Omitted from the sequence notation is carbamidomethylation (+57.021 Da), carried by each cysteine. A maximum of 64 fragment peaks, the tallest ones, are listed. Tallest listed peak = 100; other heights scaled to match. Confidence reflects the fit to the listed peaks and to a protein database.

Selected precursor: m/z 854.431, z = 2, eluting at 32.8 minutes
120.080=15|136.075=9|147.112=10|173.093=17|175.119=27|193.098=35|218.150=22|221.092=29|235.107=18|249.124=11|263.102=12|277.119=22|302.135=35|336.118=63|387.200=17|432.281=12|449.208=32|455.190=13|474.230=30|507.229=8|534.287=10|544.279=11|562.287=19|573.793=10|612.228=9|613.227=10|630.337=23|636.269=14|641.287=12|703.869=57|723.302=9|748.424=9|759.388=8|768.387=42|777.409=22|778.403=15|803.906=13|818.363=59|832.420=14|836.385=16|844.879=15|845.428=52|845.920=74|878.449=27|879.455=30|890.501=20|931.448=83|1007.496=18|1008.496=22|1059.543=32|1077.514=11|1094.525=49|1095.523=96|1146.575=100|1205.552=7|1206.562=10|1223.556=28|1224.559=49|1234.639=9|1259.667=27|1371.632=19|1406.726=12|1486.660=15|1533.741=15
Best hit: TAEFLSKLNTESPDR
Reliability: 99%
Formula: C73H118N20O27; Calculated mass: 1706.8475 Da
Labelled peaks: 175.119: y1; 387.200: y3; 474.230: y4; 818.363: y7; 931.448: y8; 1059.543: y9; 1146.575: y10; 573.793: y10(2+); 1259.667: y11; 630.337: y11(2+); 1406.726: y12; 703.869: y12(2+); 768.387: y13(2+); 803.906: y14(2+); 173.093: b2; 302.135: b3; 449.208: b4; 562.287: b5; 777.409: b7; 890.501: b8; 1234.639: b11; 1533.741: b14; 759.388: y13-H2O(2+); 544.279: b5-H2O; 845.428: precursor-H2O(2+); 845.920: precursor-NH3(2+); 249.124: int EF-CO; 277.119: int EF; 120.080: imm F

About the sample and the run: Recorded for this sample: run type: standard. The experiment used HCD for fragmentation. The peptides are synthetic standards.